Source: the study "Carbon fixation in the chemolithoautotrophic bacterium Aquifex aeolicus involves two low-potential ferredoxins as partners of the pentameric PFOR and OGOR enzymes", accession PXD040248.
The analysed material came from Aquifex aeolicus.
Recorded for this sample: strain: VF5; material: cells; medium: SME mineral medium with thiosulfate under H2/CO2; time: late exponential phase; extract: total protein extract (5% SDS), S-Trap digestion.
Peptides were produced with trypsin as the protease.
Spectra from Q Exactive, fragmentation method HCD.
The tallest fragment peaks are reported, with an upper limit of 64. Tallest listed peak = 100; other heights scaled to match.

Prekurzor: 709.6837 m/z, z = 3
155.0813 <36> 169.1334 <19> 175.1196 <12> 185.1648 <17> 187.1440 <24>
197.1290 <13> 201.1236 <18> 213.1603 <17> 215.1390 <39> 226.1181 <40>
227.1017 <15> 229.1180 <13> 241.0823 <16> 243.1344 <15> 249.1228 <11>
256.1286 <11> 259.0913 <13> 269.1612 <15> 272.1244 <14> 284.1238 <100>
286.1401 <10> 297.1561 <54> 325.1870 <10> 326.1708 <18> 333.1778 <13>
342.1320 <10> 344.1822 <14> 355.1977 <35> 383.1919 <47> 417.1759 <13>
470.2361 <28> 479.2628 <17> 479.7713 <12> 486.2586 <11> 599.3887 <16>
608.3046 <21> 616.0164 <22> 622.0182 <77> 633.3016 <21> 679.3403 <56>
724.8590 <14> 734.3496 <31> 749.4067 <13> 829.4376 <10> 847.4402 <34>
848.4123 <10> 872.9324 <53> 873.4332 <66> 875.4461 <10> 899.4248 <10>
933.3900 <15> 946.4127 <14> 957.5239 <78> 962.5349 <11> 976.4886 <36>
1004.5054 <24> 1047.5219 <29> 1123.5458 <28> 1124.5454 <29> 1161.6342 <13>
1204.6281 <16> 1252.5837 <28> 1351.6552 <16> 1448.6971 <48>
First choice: PGEVPGAAPVEFELTYHGEK
How sure: 0.99
Alternative assignments: nothing close
Modified residues: none | Share of listed intensity explained: 66% | Backbone bonds with an ion: 14 of 19 | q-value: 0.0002 | Source protein: Pyruvate carboxylase c-terminal domain (pycA, O67484) | Measured neutral mass: 2126.029 Da
Annotation: {"b2": 155.0813, "int(VP-CO)": 169.1334, "int(LT-CO)": 187.1440, "int(VP)": 197.1290, "int(EV-CO)": 201.1236, "int(LT)": 215.1390, "int(PGA)": 226.1181, "int(EV)": 229.1180, "int(EL)": 243.1344, "a3": 256.1286, "b3": 284.1238, "int(GEV)": 286.1401, "int(PGAA)": 297.1561, "int(VPGA)": 325.1870, "int(EVP)": 326.1708, "y3": 333.1778, "int(ELT)": 344.1822, "a4": 355.1977, "b4": 383.1919, "y4": 470.2361, "b7": 608.3046, "y5": 633.3016, "b8": 679.3403, "y12^2+": 724.8590, "y6": 734.3496, "y7": 847.4402, "y16^2+": 872.9324, "y16^2+ 13C": 873.4332, "y8": 976.4886, "b11": 1004.5054, "y9": 1123.5458, "y9 13C": 1124.5454, "y10": 1252.5837, "y11": 1351.6552, "y12": 1448.6971}